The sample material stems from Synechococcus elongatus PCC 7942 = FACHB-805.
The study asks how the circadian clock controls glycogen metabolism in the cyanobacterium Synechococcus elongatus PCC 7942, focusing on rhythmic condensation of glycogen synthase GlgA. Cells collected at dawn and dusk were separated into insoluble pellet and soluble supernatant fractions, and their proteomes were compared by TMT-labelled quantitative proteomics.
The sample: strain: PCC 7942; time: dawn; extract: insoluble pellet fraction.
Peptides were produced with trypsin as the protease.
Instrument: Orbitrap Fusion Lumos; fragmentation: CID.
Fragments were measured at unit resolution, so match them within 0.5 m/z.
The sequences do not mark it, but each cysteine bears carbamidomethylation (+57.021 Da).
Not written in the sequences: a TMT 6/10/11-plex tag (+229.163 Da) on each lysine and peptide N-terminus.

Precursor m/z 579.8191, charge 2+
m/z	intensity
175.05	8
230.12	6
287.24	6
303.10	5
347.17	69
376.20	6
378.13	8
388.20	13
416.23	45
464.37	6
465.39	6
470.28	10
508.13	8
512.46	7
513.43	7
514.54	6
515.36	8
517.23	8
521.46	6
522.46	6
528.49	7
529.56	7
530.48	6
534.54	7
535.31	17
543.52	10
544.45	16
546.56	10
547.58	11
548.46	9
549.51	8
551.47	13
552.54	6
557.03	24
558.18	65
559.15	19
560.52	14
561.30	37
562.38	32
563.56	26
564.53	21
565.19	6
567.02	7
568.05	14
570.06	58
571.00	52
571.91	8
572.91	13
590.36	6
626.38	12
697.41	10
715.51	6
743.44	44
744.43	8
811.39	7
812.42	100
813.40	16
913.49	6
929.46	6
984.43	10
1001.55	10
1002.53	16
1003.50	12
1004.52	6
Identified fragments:
m/z 175.05: y1+
m/z 347.17: y3+
m/z 743.44: y7+
m/z 287.24: b1+
m/z 416.23: b2+
m/z 626.38: b4+
m/z 697.41: b5+
m/z 812.42: b6+
m/z 913.49: b7+
m/z 984.43: b8+
m/z 515.36: y5-H2O+
m/z 388.20: a2+
m/z 744.43: y7+ M+1
m/z 813.40: b6+ M+1
Proposed sequence: GEPIADTAR 99%
Mods: only the fixed ones
Formula: C46[13C]4H84N13[15N]O17
Calculated mass: 1157.6243 Da
Precursor error: -0.6 ppm
Intensity explained: 34%
Protein match: Ornithine carbamoyltransferase (argF, Q935Y4)